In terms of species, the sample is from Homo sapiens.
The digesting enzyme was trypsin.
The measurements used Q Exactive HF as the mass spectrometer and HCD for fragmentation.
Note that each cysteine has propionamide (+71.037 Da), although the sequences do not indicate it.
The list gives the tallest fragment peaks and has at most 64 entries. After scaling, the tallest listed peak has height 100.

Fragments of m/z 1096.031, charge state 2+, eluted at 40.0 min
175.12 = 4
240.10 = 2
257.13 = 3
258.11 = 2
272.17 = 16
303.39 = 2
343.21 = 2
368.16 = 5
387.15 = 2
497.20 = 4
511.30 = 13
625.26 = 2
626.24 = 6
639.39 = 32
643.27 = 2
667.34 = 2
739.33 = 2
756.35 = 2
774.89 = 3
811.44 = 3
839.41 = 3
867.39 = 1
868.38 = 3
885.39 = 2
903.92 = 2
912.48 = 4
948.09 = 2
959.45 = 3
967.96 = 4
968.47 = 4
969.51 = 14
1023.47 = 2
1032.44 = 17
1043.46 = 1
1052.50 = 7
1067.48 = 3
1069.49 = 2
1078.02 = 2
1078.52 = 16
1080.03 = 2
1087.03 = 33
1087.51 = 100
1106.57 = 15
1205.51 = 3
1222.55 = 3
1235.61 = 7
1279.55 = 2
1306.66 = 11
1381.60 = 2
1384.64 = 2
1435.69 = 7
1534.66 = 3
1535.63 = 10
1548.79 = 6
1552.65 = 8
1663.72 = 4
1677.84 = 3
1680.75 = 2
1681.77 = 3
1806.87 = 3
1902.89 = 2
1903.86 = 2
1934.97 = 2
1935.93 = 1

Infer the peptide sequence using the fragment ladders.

From precursor m/z 1096.031 and charge 2+, the neutral mass comes to 2190.047 Da.

y ions read from the C-terminal end; the starting point is water plus a proton (19.018):
y1 175.12: +156.10 = R
y2 272.17: +97.05 = P
y3 343.21: +71.04 = A
y5 511.30: +168.09 = perhaps A + P (order unknown)
y6 639.39: +128.09 = K
y8 811.44: +172.05 = perhaps D + G (order unknown)
y9 912.48: +101.04 = T
y10 969.51: +57.03 = G
y11 1106.57: +137.06 = H
y12 1235.61: +129.04 = E
y13 1306.66: +71.05 = A
y14 1435.69: +129.03 = E
y15 1548.79: +113.10 = L/I
y16 1677.84: +129.05 = E
y17 1806.87: +129.03 = E
Remaining mass between the last y ion and MH+: 384.18 = residues not identified by this step

b series from the N-terminal end, starting value H+ (1.007):
b2 257.13: +256.12 = a mass that would fit Q + Q
b ion 643.27: +386.14 = residues not identified by this step
b ion 756.35: +113.08 = L/I
b ion 885.39: +129.04 = E
b ion 1222.55: +337.16 = residues not identified by this step
b ion 1279.55: +57.00 = G
b ion 1552.65: +273.10 = perhaps C(+71.04) + V, or S + W (order unknown)
b ion 1680.75: +128.10 = K

Joining the ladders at b 257.13 and y 1806.87: 128.06 = Q

Result: {256.12}QEELEAEHGT{172.05}K{168.09}APR, incomplete where a mass is shown. I and L are not distinguished.

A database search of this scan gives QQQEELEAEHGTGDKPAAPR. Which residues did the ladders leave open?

256.12 = QQ (calculated 256.117)
172.05 = GD (calculated 172.048)
168.09 = PA (calculated 168.090)
Peptide mass: 2190.030 Da (calculated).

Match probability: 0.99
Peak identities: y(1) = 175.12 | b(2)-NH3 = 240.10 | b(2) = 257.13 | int QE = 258.11 | y(2) = 272.17 | y(3) = 343.21 | b(3)-NH3 = 368.16 | int QEE = 387.15 | b(4)-NH3 = 497.20 | y(5) = 511.30 | b(5)-H2O = 625.26 | b(5)-NH3 = 626.24 | y(6) = 639.39 | b(5) = 643.27 | b(6)-NH3 = 739.33 | b(6) = 756.35 | y(15)^2 = 774.89 | y(8) = 811.44 | y(16)^2 = 839.41 | b(7)-H2O = 867.39 | b(7)-NH3 = 868.38 | b(7) = 885.39 | y(17)^2 = 903.92 | y(9) = 912.48 | y(18)-NH3^2 = 959.45 | y(18)^2 = 967.96 | y(10) = 969.51 | y(19)-NH3^2 = 1023.47 | b(9)-H2O = 1067.48 | parent-H2O^2 = 1087.03 | parent-NH3^2 = 1087.51 | y(11) = 1106.57 | b(10)-NH3 = 1205.51 | b(10) = 1222.55 | y(12) = 1235.61 | b(11) = 1279.55 | y(13) = 1306.66 | y(14) = 1435.69 | b(14)-H2O = 1534.66 | b(14)-NH3 = 1535.63 | y(15) = 1548.79 | b(14) = 1552.65 | b(15)-NH3 = 1663.72 | y(16) = 1677.84 | b(15) = 1680.75 | y(17) = 1806.87